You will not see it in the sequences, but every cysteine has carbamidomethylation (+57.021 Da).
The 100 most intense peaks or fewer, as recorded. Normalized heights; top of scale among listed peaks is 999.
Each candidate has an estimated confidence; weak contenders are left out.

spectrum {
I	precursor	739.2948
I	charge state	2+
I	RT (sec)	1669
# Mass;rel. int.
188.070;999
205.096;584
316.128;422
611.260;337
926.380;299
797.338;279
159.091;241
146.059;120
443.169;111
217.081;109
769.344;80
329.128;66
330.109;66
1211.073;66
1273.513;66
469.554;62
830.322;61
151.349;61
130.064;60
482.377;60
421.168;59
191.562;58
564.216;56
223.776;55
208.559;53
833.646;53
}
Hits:
- PACGPQWEMSEW - 99%
Modifications: only the fixed ones
Elemental formula: C65H88N16O20S2
Calculated monoisotopic mass: 1476.5802 Da
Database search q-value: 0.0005
Protein: ADAMTS-like protein 2 (Adamtsl2, Q7TSK7)
Measured neutral mass: 1476.575 Da
Residues whose order the peaks leave open: P1-C3, G4-Q6, S10-E11
Assignments: 205.096: y1, 421.168: y3, 329.128: b3, 611.260: b6, 797.338: b7, 926.380: b8, 316.128: y2-H2O, 769.344: a7, 217.081: int SE, 443.169: int CGPQ, 159.091: immonium W

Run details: Digestion of the proteins employed chymotrypsin. Run on Q Exactive, fragmented with HCD.